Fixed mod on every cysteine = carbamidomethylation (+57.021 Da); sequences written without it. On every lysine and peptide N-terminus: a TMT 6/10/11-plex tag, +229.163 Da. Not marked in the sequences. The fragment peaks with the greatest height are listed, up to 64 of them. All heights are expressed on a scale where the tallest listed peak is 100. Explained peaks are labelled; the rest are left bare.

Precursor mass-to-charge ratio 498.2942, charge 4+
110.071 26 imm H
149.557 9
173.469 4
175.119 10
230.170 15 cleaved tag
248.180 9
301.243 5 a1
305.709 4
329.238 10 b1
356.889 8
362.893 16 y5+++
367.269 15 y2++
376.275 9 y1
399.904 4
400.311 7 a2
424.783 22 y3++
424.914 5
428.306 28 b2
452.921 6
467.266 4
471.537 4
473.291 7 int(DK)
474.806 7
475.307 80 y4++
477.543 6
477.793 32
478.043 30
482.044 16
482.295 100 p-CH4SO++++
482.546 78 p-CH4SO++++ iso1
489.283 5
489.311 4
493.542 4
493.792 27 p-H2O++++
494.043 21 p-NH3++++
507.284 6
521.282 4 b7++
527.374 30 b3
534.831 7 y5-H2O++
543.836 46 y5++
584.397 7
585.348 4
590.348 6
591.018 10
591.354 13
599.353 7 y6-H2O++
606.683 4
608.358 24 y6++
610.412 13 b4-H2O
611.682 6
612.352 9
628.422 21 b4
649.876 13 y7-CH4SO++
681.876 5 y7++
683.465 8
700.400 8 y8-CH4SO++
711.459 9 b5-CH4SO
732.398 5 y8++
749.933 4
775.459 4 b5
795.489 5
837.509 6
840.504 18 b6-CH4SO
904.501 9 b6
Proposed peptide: VVVTM[+15.9949]EHTDKK
Confidence: 0.99
Formula: C79[13C]12H155N18[15N]3O25S
Precursor error: -3.0 ppm
Backbone bonds with an ion: 10 of 10
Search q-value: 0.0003
Source protein: Succinyl-CoA:3-ketoacid-coenzyme A transferase (CTHT_0017510, G0S2K1)
Protein's organism: Chaetomium thermophilum
Observed mass: 1989.148 Da
Residues whose order the peaks leave open: none

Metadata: This sample is of Thermochaetoides thermophila origin. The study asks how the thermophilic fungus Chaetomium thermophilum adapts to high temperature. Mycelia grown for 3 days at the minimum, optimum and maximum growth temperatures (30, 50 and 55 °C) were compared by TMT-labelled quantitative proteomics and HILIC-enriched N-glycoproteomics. Sample details: strain: CGMCC 3.17990; material: mycelium; medium: CCM medium; time: 3 days growth; temperature: 30, 50 and 55 °C mixed in one TMT set; fraction: 8. Enzyme used for proteolysis: trypsin. The spectra come from Q Exactive Plus, and fragmentation was by HCD.